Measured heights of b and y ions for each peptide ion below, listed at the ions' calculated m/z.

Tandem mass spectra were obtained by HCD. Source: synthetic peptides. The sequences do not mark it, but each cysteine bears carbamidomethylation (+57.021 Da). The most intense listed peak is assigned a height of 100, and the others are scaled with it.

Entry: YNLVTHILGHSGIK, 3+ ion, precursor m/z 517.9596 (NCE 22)
147.113: 1.00 = y1
278.114: 34.01 = b2
391.198: 8.00 = b3
421.232: 3.00 = b7++
481.283: 5.00 = y9++
490.266: 1.00 = b4
506.285: 3.00 = b9++
531.806: 28.00 = y10++
581.341: 39.99 = y11++
598.331: 8.00 = y6
637.883: 100.00 = y12++
694.904: 42.99 = y13++
711.415: 7.00 = y7
824.499: 1.00 = y8

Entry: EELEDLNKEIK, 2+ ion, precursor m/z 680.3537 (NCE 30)
147.113: 100.00 = y1
259.092: 64.99 = b2
260.197: 41.99 = y2
372.177: 21.00 = b3
551.311: 58.98 = y9++
859.488: 56.01 = y7
988.531: 87.99 = y8
1101.615: 48.00 = y9
1213.595: 20.00 = b10

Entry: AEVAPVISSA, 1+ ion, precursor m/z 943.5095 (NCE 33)
177.087: 14.00 = y2
201.087: 49.00 = b2
264.119: 11.00 = y3
300.155: 99.02 = b3
371.193: 54.00 = b4
377.203: 23.00 = y4
468.245: 35.01 = b5
567.314: 41.99 = b6
573.324: 100.00 = y6
644.361: 15.00 = y7
680.398: 18.01 = b7

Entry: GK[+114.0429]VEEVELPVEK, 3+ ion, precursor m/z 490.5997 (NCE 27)
147.113: 5.00 = y1
236.642: 23.00 = y4++
264.642: 1.00 = b4++
276.155: 12.00 = y2
293.184: 5.00 = y5++
300.167: 7.00 = b2
329.164: 4.00 = b5++
375.224: 4.00 = y3
378.698: 2.00 = b6++
399.235: 11.00 = b3
407.239: 4.00 = y7++
443.219: 3.00 = b7++
472.277: 100.00 = y4
528.278: 11.00 = b4
585.361: 47.00 = y5
657.320: 58.01 = b5
714.403: 71.00 = y6
756.389: 23.00 = b6
813.472: 14.00 = y7
885.431: 31.01 = b7
942.514: 7.00 = y8
998.515: 4.00 = b8

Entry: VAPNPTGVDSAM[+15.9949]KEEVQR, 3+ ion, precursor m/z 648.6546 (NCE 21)
171.113: 23.08 = b2
781.878: 100.00 = y14++
838.899: 15.39 = y15++
887.425: 84.60 = y16++